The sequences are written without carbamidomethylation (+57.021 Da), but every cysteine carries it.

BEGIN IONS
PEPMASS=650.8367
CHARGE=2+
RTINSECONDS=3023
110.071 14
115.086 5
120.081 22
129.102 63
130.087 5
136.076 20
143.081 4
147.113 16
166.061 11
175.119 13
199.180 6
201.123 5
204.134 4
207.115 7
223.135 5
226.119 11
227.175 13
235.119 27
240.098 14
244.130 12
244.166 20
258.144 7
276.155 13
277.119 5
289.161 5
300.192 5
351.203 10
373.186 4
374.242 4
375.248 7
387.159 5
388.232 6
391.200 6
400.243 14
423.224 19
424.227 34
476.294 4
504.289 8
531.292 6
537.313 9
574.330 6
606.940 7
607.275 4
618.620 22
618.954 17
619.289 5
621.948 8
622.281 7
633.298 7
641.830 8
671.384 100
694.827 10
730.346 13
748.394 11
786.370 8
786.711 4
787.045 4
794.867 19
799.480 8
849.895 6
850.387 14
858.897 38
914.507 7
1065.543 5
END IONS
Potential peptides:
1. (pyro)-QQFDKPSVVNR: 0.99
Measured neutral mass: 1299.659 Da
Order not fixed by the main ion series: Q1-Q2, S7-V8
Interpreted peaks: imm F at 120.081, y1 at 175.119, b2 at 240.098, y2 at 289.161, y3 at 388.232, internal FDK at 391.200, y7(2+) at 400.243, y9(2+) at 531.292, y5 at 574.330, precursor-H2O(2+) at 641.830, y6 at 671.384, y7 at 799.480, y8 at 914.507

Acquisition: Proteins were digested with trypsin. Data were collected with HCD fragmentation on Orbitrap Exploris 480.